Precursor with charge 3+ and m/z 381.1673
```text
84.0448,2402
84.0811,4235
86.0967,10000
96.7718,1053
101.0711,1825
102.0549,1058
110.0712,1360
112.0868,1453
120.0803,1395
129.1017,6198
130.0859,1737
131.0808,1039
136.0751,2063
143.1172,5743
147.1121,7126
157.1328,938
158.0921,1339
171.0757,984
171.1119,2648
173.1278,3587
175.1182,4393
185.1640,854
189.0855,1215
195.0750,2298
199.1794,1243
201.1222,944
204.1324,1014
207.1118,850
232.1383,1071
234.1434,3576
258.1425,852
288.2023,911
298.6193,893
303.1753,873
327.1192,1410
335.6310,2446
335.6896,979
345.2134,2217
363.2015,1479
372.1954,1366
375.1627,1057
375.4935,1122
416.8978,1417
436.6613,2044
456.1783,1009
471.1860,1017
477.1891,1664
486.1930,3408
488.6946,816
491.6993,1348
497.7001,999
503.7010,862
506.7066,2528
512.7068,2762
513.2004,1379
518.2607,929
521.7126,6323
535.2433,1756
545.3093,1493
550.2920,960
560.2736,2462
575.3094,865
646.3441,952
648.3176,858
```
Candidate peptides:
#1 VAVSDNAQGSR + a calcium ion in place of two protons (+37.947 Da) (site open) (0.90)
Neutral mass: 1140.480 Da
Ions assigned:
175.1182 → y1
518.2607 → y5
436.6613 → y8^2
486.1930 → y9^2
521.7126 → y10^2
171.1119 → b2
158.0921 → y1-NH3
477.1891 → y9-H2O^2
512.7068 → y10-H2O^2
513.2004 → y10-NH3^2
143.1172 → a2
375.1627 → precursor-H2O^3
375.4935 → precursor-NH3^3
258.1425 → internal-AVS
84.0448 → imm(Q-NH3)
101.0711 → imm(Q)
112.0868 → imm(R-NH3)

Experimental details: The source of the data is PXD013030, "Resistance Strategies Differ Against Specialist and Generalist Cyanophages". Conditions of this sample: organism: Synechococcus; treatment: cyanophage infection. Digestion was done with trypsin. Run on Q Exactive, fragmented with HCD.